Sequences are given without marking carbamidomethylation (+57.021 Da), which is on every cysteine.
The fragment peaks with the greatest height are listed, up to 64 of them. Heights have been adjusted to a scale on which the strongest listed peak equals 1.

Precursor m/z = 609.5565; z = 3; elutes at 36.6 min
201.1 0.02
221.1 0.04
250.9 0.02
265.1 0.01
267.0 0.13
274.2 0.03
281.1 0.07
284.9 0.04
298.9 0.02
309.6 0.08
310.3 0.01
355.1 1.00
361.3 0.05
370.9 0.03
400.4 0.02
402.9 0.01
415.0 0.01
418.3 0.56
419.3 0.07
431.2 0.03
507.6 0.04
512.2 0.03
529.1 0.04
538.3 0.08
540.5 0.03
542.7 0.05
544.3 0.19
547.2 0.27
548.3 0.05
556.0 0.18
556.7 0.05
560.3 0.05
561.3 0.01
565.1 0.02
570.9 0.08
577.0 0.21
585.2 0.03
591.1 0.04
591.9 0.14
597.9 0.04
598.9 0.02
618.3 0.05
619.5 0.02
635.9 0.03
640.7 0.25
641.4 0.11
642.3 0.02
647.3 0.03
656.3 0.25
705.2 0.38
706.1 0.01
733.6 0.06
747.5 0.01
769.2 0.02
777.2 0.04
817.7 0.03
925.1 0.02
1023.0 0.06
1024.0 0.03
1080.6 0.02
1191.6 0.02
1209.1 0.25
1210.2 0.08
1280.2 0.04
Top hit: MGLEES[+79.9663]S[+79.9663]EGEAEGSVR
Certainty: 99%
Other candidates: none in contention
Mods: phosphorylation on S6 and phosphorylation on S7
Calculated monoisotopic mass: 1825.6479 Da
Mass error: -0.1 ppm
Explained intensity: 55%
Backbone bonds with an ion: 8 of 15
Protein's organism: Mus musculus
Residues whose order the peaks leave open: M1-E4, S6-E8, G9-E10, V15-R16
Labelled peaks: 309.6 (y6^2+), 361.3 (y3), 418.3 (y4), 419.3 (y4 M+1), 431.2 (b4), 512.2 (b8^2+), 547.2 (y5), 548.3 (y5 M+1), 556.0 (b10-98^2+), 560.3 (b5), 561.3 (b5 M+1), 577.0 (p-98^3+), 585.2 (y11-98^2+), 591.9 (b11-98^2+), 618.3 (y6), 619.5 (y6 M+1), 640.7 (b11^2+), 656.3 (b12-98^2+), 705.2 (b12^2+), 733.6 (b13^2+), 777.2 (b14^2+), 1209.1 (b10), 1210.2 (b10 M+1), 1280.2 (b11)

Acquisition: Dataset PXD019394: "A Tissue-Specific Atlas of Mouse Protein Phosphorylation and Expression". Source species: Mus musculus. Conditions of this sample: run type: fraction series; material: testis; extract: phosphopeptides, SCX-IMAC enrichment; fraction: 2. Cleaved with trypsin. The peptide ions were fragmented by CID; the mass spectrometer was LTQ Orbitrap. MS2 resolution: low (0.5 m/z tolerance).